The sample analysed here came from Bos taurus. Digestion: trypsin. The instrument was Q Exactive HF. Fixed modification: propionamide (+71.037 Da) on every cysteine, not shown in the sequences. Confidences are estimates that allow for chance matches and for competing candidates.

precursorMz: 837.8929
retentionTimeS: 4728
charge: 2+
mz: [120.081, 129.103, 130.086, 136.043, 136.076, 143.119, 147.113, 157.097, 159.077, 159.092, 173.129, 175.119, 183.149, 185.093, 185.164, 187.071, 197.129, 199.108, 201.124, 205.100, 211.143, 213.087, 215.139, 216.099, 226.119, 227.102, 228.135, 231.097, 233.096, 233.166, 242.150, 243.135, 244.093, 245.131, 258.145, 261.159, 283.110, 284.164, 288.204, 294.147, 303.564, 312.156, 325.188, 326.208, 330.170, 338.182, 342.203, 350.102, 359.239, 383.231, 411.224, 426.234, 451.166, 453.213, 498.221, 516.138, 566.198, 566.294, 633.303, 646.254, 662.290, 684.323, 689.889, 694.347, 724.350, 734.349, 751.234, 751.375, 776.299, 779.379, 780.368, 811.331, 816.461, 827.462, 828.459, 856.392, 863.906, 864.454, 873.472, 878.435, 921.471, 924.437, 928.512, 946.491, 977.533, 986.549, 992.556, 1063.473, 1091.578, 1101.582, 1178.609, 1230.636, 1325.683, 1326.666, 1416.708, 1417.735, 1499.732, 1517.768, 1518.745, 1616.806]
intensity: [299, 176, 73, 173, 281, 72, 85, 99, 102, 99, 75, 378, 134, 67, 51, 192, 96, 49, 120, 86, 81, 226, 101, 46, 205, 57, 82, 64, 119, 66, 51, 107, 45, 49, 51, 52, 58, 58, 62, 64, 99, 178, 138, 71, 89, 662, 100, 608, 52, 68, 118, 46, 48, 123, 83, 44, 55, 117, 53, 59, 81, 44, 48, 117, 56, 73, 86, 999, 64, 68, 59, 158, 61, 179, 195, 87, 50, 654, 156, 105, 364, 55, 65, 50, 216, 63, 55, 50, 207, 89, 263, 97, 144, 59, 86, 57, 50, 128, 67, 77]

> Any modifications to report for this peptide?
Yes, it is modified: dioxidation on M3.

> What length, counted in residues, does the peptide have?
14 residues.

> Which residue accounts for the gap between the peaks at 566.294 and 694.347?
Subtraction gives 128.053, which matches the residue mass of glutamine (Q) (128.059).

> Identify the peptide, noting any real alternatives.
DAM[Dioxidation]FSNLIGQLDYR (prob. 90%)

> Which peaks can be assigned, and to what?
751.38  y(6)+
338.18  y(2)+
864.45  y(7)+
350.10  b(3)+
175.12  y(1)+
120.08  imm(F)
136.08  imm(Y)
1178.61  y(10)+
977.53  y(8)+
1091.58  y(9)+
187.07  b(2)+
811.33  b(7)+
1325.68  y(11)+
453.21  y(3)+
694.35  y(5)+
566.29  y(4)+
159.08  a(2)+
228.14  internal NL
734.35  y(6)-NH3+
780.37  y(13)++
566.20  b(5)-H2O+
242.15  internal QL

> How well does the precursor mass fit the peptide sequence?
The computed m/z is 837.8932; the error is therefore -0.4 ppm.

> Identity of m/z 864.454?
mz=864.454; ion=y(7)+; description=the last 7 residues (IGQLDYR), charge 1+